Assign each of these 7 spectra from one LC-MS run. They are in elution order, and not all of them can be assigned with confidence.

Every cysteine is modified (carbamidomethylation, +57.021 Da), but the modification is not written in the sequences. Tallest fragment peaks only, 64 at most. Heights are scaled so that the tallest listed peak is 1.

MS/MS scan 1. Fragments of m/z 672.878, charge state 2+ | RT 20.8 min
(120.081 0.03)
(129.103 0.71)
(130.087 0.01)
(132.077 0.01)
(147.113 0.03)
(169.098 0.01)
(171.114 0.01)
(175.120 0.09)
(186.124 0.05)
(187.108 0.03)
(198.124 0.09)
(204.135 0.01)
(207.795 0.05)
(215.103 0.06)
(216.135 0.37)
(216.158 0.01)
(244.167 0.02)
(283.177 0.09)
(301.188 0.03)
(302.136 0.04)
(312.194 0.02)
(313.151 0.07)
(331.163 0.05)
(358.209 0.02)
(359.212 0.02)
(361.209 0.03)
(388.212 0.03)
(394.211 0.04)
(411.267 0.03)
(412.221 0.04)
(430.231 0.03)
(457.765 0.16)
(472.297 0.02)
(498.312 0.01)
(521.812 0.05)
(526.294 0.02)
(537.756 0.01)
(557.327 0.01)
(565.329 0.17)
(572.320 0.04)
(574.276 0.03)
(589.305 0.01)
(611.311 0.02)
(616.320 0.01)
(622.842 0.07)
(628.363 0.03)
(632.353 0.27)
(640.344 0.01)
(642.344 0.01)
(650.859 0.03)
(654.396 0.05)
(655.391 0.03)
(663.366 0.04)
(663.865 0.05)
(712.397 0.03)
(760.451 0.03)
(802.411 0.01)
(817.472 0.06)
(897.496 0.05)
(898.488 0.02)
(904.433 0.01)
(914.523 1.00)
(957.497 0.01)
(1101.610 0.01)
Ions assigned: 175.120 y1 +R; 632.353 y5; 760.451 y6 +K; 817.472 y7 +G; 914.523 y8 +P; 457.765 y8(2+); 521.812 y9(2+) +K; 565.329 y10(2+) +S; 622.842 y11(2+) +D; 215.103 b2 +VD; 302.136 b3 +S; 430.231 b4 +K; 712.397 b7 +PGK; 897.496 y8-NH3; 412.221 b4-H2O; 187.108 a2; 663.366 p-H2O(2+); 663.865 p-NH3(2+); 186.124 int GK; 198.124 int SK-H2O; 216.135 int SK; 283.177 int KPG; 313.151 int DSK-H2O; 331.163 int DSK; 120.081 imm. F
Proposed sequence: VDSKPGKPVFNR at M+1
Match probability: 99%
Close rivals: none

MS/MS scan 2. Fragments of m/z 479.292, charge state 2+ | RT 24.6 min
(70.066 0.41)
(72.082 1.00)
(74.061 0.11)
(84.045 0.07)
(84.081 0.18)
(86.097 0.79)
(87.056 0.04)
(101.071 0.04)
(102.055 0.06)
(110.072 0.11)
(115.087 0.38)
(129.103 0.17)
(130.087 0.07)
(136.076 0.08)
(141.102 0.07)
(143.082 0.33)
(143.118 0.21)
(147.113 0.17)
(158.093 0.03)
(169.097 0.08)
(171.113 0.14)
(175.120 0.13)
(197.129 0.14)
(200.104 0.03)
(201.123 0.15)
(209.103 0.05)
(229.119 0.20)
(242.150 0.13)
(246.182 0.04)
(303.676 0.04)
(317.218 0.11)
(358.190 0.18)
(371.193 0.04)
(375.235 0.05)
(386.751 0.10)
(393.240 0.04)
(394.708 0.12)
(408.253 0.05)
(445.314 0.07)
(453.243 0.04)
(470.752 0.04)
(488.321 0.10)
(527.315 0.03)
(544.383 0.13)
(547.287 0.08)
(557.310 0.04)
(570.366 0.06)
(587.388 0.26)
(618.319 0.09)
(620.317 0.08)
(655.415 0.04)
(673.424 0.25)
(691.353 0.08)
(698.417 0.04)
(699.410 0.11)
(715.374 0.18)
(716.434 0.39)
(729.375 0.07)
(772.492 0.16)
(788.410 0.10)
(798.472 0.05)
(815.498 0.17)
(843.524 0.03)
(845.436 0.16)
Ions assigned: 147.113 y1 +K; 246.182 y2 +V; 317.218 y3 +A; 488.321 y4 +K[Carbamyl]; 587.388 y5 +V; 716.434 y6 +E; 815.498 y7 +V; 408.253 y7(2+); 143.082 b2 +AA; 242.150 b3 +V; 371.193 b4 +E; 129.103 y1-H2O; 130.087 y1-NH3; 570.366 y5-NH3; 698.417 y6-H2O; 699.410 y6-NH3; 798.472 y7-NH3; 115.087 a2; 72.082 imm. V; 84.045 imm. E-H2O; 84.081 imm. K-NH3; 102.055 imm. E
Proposed sequence: AAVEVK[Carbamyl]AVK
Match probability: 90%
Close rivals: none

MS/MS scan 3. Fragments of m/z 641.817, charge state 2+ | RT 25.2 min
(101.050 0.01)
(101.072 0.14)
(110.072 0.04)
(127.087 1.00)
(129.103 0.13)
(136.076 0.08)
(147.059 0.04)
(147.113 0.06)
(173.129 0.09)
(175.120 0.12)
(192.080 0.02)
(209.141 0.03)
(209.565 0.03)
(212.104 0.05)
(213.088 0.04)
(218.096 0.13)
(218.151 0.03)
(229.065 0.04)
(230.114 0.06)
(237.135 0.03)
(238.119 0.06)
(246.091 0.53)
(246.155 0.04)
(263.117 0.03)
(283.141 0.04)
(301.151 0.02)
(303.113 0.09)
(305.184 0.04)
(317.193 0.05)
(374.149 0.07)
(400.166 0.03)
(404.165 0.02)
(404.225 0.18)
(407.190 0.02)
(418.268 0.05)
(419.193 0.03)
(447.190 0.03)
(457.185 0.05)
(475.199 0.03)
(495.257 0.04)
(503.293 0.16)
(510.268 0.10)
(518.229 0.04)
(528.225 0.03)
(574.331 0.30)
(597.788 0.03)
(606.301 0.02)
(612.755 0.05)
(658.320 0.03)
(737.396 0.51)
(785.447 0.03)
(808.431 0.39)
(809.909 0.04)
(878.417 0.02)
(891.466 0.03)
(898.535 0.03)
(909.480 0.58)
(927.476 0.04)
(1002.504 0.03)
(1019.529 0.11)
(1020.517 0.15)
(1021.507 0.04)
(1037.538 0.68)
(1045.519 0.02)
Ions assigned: 175.120 y1 +R; 246.155 y2 +A; 317.193 y3 +A; 404.225 y4 +S; 503.293 y5 +V; 574.331 y6 +A; 737.396 y7 +Y; 808.431 y8 +A; 909.480 y9 +T; 1037.538 y10 +Q; 246.091 b2 +[Carbamyl]-AM; 374.149 b3 +Q; 475.199 b4 +T; 891.466 y9-H2O; 1019.529 y10-H2O; 1020.517 y10-NH3; 510.268 y10-H2O(2+); 457.185 b4-H2O; 528.225 b5-H2O; 218.096 a2; 212.104 int QT-H2O; 230.114 int QT; 283.141 int QTA-H2O; 301.151 int QTA; 407.190 int TAYA; 101.072 imm. Q; 136.076 imm. Y
Proposed sequence: [Carbamyl]-AMQTAYAVSAAR
Match probability: 30%
Close rivals: none

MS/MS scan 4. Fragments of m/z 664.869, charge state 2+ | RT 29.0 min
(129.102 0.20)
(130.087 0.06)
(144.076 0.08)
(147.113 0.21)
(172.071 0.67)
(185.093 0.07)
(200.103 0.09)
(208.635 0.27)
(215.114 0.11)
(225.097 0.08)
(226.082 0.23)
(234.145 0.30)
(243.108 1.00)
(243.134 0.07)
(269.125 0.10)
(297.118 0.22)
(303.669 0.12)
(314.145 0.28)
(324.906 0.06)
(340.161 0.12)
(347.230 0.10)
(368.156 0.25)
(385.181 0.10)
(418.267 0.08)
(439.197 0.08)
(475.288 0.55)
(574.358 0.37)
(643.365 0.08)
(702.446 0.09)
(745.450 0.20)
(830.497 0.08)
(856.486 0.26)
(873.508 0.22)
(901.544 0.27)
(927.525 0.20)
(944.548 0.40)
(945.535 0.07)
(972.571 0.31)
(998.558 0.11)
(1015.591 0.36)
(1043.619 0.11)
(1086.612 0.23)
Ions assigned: 147.113 y1 +K; 234.145 y2 +S; 347.230 y3 +L; 418.267 y4 +A; 475.288 y5 +G; 574.358 y6 +V; 745.450 y7 +K[Carbamyl]; 873.508 y8 +Q; 944.548 y9 +A; 1015.591 y10 +A; 1086.612 y11 +A; 172.071 b2 +NG; 243.108 b3 +A; 314.145 b4 +A; 385.181 b5 +A; 129.102 y1-H2O; 130.087 y1-NH3; 856.486 y8-NH3; 927.525 y9-NH3; 998.558 y10-NH3; 225.097 b3-H2O; 226.082 b3-NH3; 297.118 b4-NH3; 368.156 b5-NH3; 439.197 b6-NH3; 144.076 a2; 215.114 a3; 200.103 int AQ
Proposed sequence: NGAAAAQK[Carbamyl]VGALSK
Match probability: 90%
Close rivals: none

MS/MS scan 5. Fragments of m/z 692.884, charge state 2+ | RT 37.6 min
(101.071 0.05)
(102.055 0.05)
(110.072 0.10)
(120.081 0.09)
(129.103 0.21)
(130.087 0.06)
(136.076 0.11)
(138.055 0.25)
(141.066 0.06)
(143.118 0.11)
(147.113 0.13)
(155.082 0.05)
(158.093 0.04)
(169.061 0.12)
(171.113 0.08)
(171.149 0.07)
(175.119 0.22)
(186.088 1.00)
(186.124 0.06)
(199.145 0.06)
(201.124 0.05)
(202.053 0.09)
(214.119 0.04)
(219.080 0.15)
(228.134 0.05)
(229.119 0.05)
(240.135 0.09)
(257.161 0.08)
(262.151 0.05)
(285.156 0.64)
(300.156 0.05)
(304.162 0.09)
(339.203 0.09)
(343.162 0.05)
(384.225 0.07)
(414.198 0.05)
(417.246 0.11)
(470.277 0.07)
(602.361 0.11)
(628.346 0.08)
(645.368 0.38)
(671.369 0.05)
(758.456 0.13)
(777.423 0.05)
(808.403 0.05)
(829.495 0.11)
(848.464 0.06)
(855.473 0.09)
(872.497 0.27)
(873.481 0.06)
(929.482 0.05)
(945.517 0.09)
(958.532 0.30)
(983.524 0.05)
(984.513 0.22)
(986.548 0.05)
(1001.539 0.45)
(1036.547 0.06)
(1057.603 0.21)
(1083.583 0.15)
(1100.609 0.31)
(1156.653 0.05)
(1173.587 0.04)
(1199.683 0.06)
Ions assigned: 175.119 y1 +R; 304.162 y2 +E; 417.246 y3 +L; 645.368 y5 +GK[Carbamyl]; 758.456 y6 +L; 872.497 y7 +N; 1001.539 y8 +E; 1100.609 y9 +V; 1199.683 y10 +V; 186.088 b2 +AN; 285.156 b3 +V; 384.225 b4 +V; 628.346 y5-NH3; 855.473 y7-NH3; 983.524 y8-H2O; 984.513 y8-NH3; 1083.583 y9-NH3; 169.061 b2-NH3; 158.093 a2; 257.161 a3; 143.118 int LG-CO; 171.113 int LG; 171.149 int VV-CO; 186.124 int NV-CO; 199.145 int VV; 201.124 int VE-CO; 214.119 int NV; 228.134 int NL; 229.119 int VE; 343.162 int VEN; 414.198 int ENLG; 102.055 imm. E
Proposed sequence: ANVVENLGK[Carbamyl]LER
Match probability: 90%
Close rivals: none

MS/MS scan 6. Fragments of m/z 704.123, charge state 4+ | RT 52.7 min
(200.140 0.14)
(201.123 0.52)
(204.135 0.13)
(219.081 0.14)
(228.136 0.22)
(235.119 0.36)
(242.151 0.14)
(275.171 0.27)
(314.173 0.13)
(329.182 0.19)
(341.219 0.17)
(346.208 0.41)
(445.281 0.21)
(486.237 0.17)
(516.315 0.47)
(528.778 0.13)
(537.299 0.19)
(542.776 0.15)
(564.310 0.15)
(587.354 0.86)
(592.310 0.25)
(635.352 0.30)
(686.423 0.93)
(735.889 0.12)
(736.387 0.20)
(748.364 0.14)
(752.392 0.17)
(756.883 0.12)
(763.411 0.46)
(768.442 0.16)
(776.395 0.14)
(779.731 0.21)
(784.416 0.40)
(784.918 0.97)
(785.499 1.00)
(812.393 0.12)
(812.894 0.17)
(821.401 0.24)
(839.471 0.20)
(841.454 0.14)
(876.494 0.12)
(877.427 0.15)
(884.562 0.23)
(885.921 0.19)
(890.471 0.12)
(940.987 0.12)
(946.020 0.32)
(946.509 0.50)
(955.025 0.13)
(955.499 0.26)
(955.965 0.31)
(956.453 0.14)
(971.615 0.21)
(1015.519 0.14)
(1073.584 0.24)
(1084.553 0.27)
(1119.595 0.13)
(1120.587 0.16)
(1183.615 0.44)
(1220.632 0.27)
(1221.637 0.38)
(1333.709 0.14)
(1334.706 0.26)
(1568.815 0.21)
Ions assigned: 204.135 y2 +GK; 275.171 y3 +A; 346.208 y4 +A; 445.281 y5 +V; 516.315 y6 +A; 587.354 y7 +A; 686.423 y8 +V; 785.499 y9 +V; 884.562 y10 +V; 219.081 b2 +AM[Oxidation]; 486.237 b8(2+); 1084.553 b9 +I; 542.776 b9(2+); 1183.615 b10 +V; 592.310 b10(2+); 756.883 b14(2+); 821.401 b15(2+) +E; 885.921 b16(2+) +E; 329.182 y4-NH3; 1334.706 b12-CH4SO; 748.364 b14-NH3(2+); 812.393 b15-H2O(2+); 812.894 b15-NH3(2+); 955.965 b18-H2O(2+); 956.453 b18-NH3(2+); 201.123 int VT; 242.151 int QI; 341.219 int QIV
Proposed sequence: AM[Oxidation]EEPLRQIVTNGGEEASVVVAAVAAGK at M+1
Match probability: 98%
Close rivals: none

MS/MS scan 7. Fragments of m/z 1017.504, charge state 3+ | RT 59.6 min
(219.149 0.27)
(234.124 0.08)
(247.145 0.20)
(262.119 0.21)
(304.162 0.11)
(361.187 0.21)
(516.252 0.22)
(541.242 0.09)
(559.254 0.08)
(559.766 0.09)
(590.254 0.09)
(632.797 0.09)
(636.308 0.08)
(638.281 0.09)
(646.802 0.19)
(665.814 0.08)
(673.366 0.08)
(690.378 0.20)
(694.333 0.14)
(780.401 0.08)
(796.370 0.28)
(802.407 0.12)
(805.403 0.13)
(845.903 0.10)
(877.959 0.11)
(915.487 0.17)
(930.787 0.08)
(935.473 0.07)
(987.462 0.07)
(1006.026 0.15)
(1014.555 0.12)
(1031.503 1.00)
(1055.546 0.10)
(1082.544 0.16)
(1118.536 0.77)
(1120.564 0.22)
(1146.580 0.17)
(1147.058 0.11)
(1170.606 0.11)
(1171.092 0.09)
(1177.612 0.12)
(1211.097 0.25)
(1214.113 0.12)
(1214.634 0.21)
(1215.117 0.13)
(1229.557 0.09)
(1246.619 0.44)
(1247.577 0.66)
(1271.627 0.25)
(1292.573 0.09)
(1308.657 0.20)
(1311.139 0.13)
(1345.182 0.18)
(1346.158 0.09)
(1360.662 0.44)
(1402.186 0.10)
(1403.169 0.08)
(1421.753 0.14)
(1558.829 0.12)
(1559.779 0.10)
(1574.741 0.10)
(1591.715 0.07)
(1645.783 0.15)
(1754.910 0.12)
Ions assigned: 304.162 y2 +ER; 673.366 y5 +QQI; 802.407 y6 +E; 915.487 y7 +L; 1014.555 y8 +V; 1177.612 y9 +Y; 1308.657 y10 +M; 1421.753 y11 +L; 1558.829 y12 +H; 1754.910 y14 +PV; 877.959 y14(2+); 1006.026 y17(2+) +AAN; 1055.546 y18(2+) +V; 1214.113 y21(2+) +TSE; 1271.627 y22(2+) +D; 1345.182 y23(2+) +F; 1402.186 y24(2+) +N; 247.145 b2 +VF; 361.187 b3 +N; 219.149 a2
Proposed sequence: VFNFDTSEVAANPVHLMYVLEQQIER at M+1
Match probability: 95%
Close rivals: none

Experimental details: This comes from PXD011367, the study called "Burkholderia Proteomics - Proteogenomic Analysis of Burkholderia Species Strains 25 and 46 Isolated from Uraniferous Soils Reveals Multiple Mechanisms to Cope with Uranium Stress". The origin of the sample is Burkholderia sp. H5.7(2011). Recorded for this sample: strain: SRS-46; genome: SAMN08567954; material: cells; treatment: untreated (no uranium); dose: 0 µM uranium; time: 1 day; medium: 4 M medium with 0.04% yeast extract. Digested with trypsin. The experiment used Q Exactive as its mass spectrometer.